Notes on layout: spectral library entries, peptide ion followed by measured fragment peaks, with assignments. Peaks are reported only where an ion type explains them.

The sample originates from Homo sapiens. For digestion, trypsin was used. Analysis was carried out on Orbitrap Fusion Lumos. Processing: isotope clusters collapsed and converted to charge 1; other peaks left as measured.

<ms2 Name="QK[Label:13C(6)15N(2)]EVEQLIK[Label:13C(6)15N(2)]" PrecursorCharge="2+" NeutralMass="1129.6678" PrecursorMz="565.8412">
<MZ>137.1163 155.1268 247.1644 248.1485 268.2110 377.1920 381.2951 423.2346 476.2611 501.8127 509.3538 638.3977 733.3567 737.4653 845.4594 846.4481 848.4982 866.5082 958.5456 959.5363</MZ>
<relInt>46.6 36.3 24.7 38.2 17.0 13.2 7.3 6.1 7.4 13.5 9.0 33.8 4.8 41.5 12.5 11.4 12.0 100.0 14.1 12.4</relInt>
<assignment>"y1-H2O" "y1" "b2-H2O" "b2-NH3" "y2" "b3-NH3" "y3" "b7-H2O++" "b4-NH3" "y8++" "y4" "y5" "b6-NH3" "y6" "b7-H2O" "b7-NH3" "y7-H2O" "y7" "b8-H2O" "b8-NH3"</assignment>
</ms2>
Confidence in the match: 99%

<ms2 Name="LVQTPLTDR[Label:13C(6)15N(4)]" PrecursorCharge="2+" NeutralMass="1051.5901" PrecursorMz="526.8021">
<MZ>185.1273 185.1649 213.1598 341.2184 401.2050 411.7213 424.2552 517.8001 611.3394 712.3875 822.4335 823.4214 840.4456</MZ>
<relInt>14.7 52.0 22.2 9.6 6.6 24.9 10.0 8.3 100.0 55.1 14.9 20.9 86.1</relInt>
<assignment>"y1" "a2" "b2" "b3" "y3" "y7-H2O++" "b4-H2O" "precursor-H2O++" "y5" "y6" "y7-H2O" "y7-NH3" "y7"</assignment>
</ms2>
Confidence in the match: 99%

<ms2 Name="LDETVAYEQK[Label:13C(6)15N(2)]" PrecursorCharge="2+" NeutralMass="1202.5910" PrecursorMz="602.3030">
<MZ>136.0761 137.1162 201.1232 229.1182 340.1524 358.1611 412.2276 441.2007 459.2106 575.2896 593.2928 646.3297 745.3980 846.4446 975.4899 1090.5140</MZ>
<relInt>16.8 41.4 27.5 82.8 8.3 18.9 19.8 11.5 8.8 26.1 25.0 88.7 61.7 92.7 100.0 75.7</relInt>
<assignment>"immonium Y" "y1-H2O" "a2" "b2" "b3-H2O" "b3" "y3" "b4-H2O" "b4" "y4" "precursor-H2O++" "y5" "y6" "y7" "y8" "y9"</assignment>
</ms2>
Confidence in the match: 99%